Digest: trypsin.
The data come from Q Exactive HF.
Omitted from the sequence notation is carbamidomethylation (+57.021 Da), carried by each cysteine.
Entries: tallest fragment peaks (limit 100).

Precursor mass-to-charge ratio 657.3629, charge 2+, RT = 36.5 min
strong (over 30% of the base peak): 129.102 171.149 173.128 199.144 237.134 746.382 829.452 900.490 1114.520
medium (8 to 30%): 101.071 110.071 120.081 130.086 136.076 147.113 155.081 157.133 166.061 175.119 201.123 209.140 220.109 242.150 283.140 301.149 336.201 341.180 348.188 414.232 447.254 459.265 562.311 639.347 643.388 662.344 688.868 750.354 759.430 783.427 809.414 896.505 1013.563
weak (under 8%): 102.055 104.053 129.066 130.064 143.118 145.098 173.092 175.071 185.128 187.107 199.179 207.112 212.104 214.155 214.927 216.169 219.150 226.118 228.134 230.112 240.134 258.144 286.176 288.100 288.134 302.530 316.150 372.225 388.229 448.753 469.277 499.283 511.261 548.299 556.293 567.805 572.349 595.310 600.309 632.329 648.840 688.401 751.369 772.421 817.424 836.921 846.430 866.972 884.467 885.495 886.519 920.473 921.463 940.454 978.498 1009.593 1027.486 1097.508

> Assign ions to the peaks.
- 101.071: immonium Q
- 102.055: immonium E
- 145.098: a2
- 155.081: b2-H2O
- 173.092: b2
- 175.119: y1
- 242.150: internal LAG
- 283.140: b3-H2O
- 301.149: b3
- 388.229: y3
- 414.232: b4
- 459.265: y4
- 562.311: y11-H2O++
- 572.349: y5
- 643.388: y6
- 648.840: parent-NH3++
- 772.421: y7
- 829.452: y8
- 900.490: y9
- 1013.563: y10

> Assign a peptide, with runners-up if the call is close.
ATQLAGEAIANVR (confidence 0.99)

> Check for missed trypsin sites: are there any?
No missed sites.

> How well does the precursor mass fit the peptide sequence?
theoretical_mz=657.3622; error=+1.0 ppm.

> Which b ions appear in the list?
b2, b3 and b4.

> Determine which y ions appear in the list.
y1, y3, y4, y5, y6, y7, y8, y9 and y10.